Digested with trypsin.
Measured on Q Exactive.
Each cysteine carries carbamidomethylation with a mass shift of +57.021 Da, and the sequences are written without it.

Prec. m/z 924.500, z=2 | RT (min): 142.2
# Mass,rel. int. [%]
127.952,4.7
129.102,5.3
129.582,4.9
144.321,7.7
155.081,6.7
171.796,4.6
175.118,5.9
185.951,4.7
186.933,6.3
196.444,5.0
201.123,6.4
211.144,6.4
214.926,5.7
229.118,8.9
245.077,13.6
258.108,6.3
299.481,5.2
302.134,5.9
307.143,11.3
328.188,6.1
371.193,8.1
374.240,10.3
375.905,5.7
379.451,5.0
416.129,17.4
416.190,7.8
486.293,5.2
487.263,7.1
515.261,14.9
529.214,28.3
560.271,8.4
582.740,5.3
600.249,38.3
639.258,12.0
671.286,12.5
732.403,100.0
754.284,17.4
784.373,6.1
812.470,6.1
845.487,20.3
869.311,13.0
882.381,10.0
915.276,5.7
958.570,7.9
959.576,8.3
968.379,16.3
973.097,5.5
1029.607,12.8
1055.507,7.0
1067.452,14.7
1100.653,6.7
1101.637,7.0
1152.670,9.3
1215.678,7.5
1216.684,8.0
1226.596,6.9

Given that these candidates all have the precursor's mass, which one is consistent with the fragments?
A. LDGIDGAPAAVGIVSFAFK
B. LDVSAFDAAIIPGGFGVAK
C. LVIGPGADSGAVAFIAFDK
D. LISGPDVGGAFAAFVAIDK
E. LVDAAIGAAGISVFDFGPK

B, that is, LDVSAFDAAIIPGGFGVAK.

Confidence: confident, 99%
Fragment ions:
  374.24 y4
  732.40 y8
  845.49 y9
  958.57 y10
  1029.61 y11
  1100.65 y12
  1215.68 y13
  229.12 b2
  328.19 b3
  129.10 y1-H2O
  201.12 a2
  258.11 int(DAA)
  302.13 int(DVS)
  371.19 int(DAAI)
  416.19 int(PGGFG)
  515.26 int(PGGFGV)
  959.58 y10 iso1
  1216.68 y13 iso1